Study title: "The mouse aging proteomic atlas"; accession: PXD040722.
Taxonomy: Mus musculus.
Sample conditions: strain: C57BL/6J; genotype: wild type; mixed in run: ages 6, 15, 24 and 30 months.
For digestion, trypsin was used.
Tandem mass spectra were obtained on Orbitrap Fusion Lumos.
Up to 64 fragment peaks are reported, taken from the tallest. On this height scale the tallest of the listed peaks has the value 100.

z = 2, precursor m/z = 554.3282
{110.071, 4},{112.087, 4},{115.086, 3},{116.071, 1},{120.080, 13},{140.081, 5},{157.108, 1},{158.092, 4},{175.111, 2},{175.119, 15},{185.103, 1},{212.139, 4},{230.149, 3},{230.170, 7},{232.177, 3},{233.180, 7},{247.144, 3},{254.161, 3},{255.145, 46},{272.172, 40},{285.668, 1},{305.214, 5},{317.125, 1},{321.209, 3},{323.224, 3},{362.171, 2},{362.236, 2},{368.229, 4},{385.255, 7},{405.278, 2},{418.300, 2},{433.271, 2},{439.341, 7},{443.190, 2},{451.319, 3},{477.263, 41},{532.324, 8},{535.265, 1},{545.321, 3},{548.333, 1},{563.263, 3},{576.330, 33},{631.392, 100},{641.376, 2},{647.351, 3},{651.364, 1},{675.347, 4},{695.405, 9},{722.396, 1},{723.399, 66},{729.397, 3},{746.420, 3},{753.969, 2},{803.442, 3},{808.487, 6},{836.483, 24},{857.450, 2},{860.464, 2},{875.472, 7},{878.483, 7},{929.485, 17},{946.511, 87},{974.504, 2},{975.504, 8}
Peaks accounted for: 175.119 is y1 +R; 272.172 is y2 +P; 385.255 is y3 +I; 532.324 is y4 +F; 631.392 is y5 +V; 746.420 is y6 +D; 362.236 is b1 +(tmtpro)-G; 477.263 is b2 +D; 576.330 is b3 +V; 723.399 is b4 +F; 836.483 is b5 +I; 157.108 is y1-H2O; 158.092 is y1-NH3; 254.161 is y2-H2O; 255.145 is y2-NH3; 368.229 is y3-NH3; 729.397 is y6-NH3; 548.333 is a3; 695.405 is a4; 808.487 is a5; 545.321 is parent-H2O^2; 247.144 is int. VF; 362.171 is int. DVF; 112.087 is immonium R-NH3; 120.080 is immonium F; 305.214 is tag ion
Interpretation: (tmtpro)-GDVFIPR - 99%
Mods: a TMTpro tag on the N-terminus; Molecular formula: C45[13C]7H83N11[15N]2O13; Calculated monoisotopic mass: 1106.6409 Da; Precursor error: +0.9 ppm; Cleavages seen: 6 of 6; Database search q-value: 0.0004; Protein match: Nephronectin (Npnt, Q91V88); Order not fixed by the main ion series: none